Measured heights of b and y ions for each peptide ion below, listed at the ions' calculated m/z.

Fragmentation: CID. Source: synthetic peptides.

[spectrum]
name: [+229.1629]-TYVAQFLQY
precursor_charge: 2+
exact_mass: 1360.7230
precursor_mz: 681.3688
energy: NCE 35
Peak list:
310.14/30.3 y2
423.22/12.1 y3
494.28/6.1 b2
570.29/24.2 y4
593.35/24.2 b3
664.39/27.3 b4
698.35/9.1 y5
769.39/12.1 y6
792.45/84.8 b5
868.46/3.0 y7
939.51/100.0 b6
1052.60/97.0 b7
1180.66/3.0 b8

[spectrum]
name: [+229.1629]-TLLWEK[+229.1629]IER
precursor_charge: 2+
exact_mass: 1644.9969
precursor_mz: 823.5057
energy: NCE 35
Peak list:
304.16/3.0 y2
331.22/32.0 b1
387.76/2.0 y4++
417.25/6.0 y3
444.30/55.0 b2
545.32/8.0 y6++
557.39/64.0 b3
601.86/12.0 y7++
615.39/31.0 b6++
658.40/28.0 y8++
671.93/22.0 b7++
736.45/100.0 b8++
743.47/36.0 b4
774.50/93.0 y4
872.51/64.0 b5
903.55/40.0 y5
1089.63/83.0 y6
1202.71/50.0 y7
1229.77/13.0 b6
1315.79/42.0 y8
1342.85/11.0 b7
1471.89/67.0 b8

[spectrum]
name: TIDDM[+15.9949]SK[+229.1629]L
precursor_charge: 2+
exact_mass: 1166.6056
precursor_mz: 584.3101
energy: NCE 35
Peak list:
215.14/16.0 b2
330.17/9.0 b3
362.22/5.0 y4++
419.73/2.0 y5++
445.19/15.0 b4
477.24/70.0 y6++
489.36/23.0 y2
518.76/100.0 b7++
533.79/5.0 y7++
576.39/46.0 y3
592.23/3.0 b5
679.26/5.0 b6
723.43/18.0 y4
838.45/17.0 y5
953.48/84.0 y6

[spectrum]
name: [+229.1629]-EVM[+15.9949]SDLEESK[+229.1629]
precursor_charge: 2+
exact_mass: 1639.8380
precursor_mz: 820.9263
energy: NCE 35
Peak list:
359.21/50.0 b1
376.28/50.0 y1
458.28/33.3 b2
463.31/50.0 y2
592.35/33.3 y3
641.82/33.3 y9++
692.35/33.3 b4
721.39/33.3 y4
834.48/100.0 y5
949.50/33.3 y6
1036.54/16.7 y7
1049.50/16.7 b7
1178.54/16.7 b8
1183.57/16.7 y8
1282.64/33.3 y9

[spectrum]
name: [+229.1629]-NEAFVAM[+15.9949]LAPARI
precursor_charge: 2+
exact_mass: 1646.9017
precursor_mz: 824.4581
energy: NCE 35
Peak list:
288.20/4.2 y2
344.21/24.0 b1
359.24/2.1 y3
456.29/34.4 y4
473.26/74.0 b2
479.28/3.1 y9++
527.33/14.6 y5
544.29/32.3 b3
552.82/3.1 y10++
588.33/5.2 y11++
640.41/16.7 y6
652.86/7.3 y12++
691.36/36.5 b4
758.91/100.0 b12++
787.45/13.5 y7
790.43/38.5 b5
858.49/29.2 y8
861.47/32.3 b6
957.55/11.5 y9
1008.50/10.4 b7
1104.62/16.7 y10
1121.59/15.6 b8
1175.66/30.2 y11
1192.62/35.4 b9
1304.70/9.4 y12
1360.71/3.1 b11

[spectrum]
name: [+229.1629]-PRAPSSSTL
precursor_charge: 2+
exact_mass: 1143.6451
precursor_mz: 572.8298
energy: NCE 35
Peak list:
233.15/13.0 y2
326.21/1.0 b4++
369.73/5.0 b5++
407.21/2.0 y4
413.24/9.0 b6++
456.76/33.0 b7++
483.32/10.0 b2
494.25/23.0 y5
507.28/100.0 b8++
554.36/53.0 b3
591.30/10.0 y6
662.34/6.0 y7
738.45/5.0 b5
818.44/2.0 y8
825.48/7.0 b6
912.51/15.0 b7
1013.56/7.0 b8